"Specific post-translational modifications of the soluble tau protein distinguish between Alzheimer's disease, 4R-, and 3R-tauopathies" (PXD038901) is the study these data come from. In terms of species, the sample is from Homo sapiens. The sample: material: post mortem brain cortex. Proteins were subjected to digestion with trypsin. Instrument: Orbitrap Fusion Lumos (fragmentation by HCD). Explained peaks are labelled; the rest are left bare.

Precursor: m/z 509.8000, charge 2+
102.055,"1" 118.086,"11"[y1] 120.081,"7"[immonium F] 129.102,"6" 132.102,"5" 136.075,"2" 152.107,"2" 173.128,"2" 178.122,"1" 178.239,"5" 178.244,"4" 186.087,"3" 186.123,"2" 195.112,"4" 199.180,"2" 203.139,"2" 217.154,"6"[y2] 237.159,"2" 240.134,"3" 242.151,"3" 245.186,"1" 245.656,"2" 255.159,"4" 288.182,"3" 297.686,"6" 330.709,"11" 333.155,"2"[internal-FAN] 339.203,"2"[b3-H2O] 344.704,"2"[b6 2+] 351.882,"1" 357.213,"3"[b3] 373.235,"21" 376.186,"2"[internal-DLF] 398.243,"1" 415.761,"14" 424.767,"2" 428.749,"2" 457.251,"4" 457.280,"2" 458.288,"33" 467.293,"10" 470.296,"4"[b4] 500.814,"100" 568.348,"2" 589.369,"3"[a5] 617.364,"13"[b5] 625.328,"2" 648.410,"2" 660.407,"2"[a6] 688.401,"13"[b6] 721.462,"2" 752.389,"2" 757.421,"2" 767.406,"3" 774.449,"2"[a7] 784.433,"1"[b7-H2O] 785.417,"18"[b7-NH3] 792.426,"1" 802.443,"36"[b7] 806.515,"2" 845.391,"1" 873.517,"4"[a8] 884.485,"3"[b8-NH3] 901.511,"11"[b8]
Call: KLDLFANVV (confidence 0.99)
Formula: C48H79N11O13
Calculated mass: 1017.5859 Da
Precursor error: -0.4 ppm
Matched intensity: 33%
Cleavages seen: 6 of 8
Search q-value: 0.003
Source protein: Isocitrate dehydrogenase [NAD] subunit beta, mitochondrial (IDH3B, O43837)
Taxon: Homo sapiens
Precursor neutral mass: 1017.585 Da